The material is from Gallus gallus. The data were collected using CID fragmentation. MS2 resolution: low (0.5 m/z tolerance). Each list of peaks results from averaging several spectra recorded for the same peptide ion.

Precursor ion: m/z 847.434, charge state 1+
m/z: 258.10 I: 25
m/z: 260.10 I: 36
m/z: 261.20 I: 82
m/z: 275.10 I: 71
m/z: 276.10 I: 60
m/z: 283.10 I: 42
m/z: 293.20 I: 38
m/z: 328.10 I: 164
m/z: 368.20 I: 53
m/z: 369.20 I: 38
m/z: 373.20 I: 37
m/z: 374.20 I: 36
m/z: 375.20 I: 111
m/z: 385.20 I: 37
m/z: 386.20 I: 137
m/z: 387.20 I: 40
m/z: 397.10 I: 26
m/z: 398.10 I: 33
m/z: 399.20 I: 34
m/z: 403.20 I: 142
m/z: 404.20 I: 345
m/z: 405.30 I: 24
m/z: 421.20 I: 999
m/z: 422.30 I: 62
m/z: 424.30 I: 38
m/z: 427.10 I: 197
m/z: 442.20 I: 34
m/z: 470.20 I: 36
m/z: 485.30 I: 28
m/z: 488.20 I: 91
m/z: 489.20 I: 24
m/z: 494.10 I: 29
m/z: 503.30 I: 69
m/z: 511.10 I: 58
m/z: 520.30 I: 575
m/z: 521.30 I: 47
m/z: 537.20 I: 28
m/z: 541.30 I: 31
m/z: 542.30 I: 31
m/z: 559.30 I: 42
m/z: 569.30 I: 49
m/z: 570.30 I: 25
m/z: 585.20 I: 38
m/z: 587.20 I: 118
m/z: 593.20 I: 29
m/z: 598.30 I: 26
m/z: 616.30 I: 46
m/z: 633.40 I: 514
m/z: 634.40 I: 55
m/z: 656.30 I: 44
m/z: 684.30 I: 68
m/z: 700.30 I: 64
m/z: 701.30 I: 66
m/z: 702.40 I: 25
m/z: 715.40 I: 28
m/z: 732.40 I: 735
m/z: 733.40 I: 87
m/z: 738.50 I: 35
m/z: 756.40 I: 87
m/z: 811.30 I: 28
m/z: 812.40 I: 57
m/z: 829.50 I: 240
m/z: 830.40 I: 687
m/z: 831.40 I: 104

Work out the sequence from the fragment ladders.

The precursor is at m/z 847.434, its charge is 1+, and its neutral mass is 846.427 Da.

y ladder (C-terminus first), start = water + proton (19.018):
y2 261.20: +242.18 = possibly E + L/I, or K/Q + N (order not shown)
y 421.20: +160.00 = possibly C + G (order not shown)
y 520.30: +99.10 = V
y 633.40: +113.10 = L/I
y 732.40: +99.00 = V
Interval from the last y ion to the full peptide (MH+): 115.03 = D

Stepping through the b ions from the N-terminus, beginning from a proton (1.007):
b 328.10: +327.09 = unidentified residues
b 427.10: +99.00 = V
b 587.20: +160.10 = possibly C + G (order not shown)
MH+ minus water minus the last b ion: 242.22 = possibly E + L/I, or K/Q + N (order not shown)

From these steps alone: DVLV(160.10 Da)(242.18 Da). I and L are not distinguished.

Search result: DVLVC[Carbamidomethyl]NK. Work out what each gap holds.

160.10 Da is C[Carbamidomethyl], whose residues add up to 160.031.
242.18 Da is NK, whose residues add up to 242.138.
Peptide mass: 846.427 Da (calculated).

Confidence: firm, 99%
Explained peaks: 261.20 y2; 328.10 b3; 403.20 y3-18; 404.20 y3-17; 405.30 y3-17 M+1; 421.20 y3; 422.30 y3 M+1; 427.10 b4; 520.30 y4; 521.30 y4 M+1; 587.20 b5; 633.40 y5; 634.40 y5 M+1; 732.40 y6; 733.40 y6 M+1; 829.50 p-18; 830.40 p-17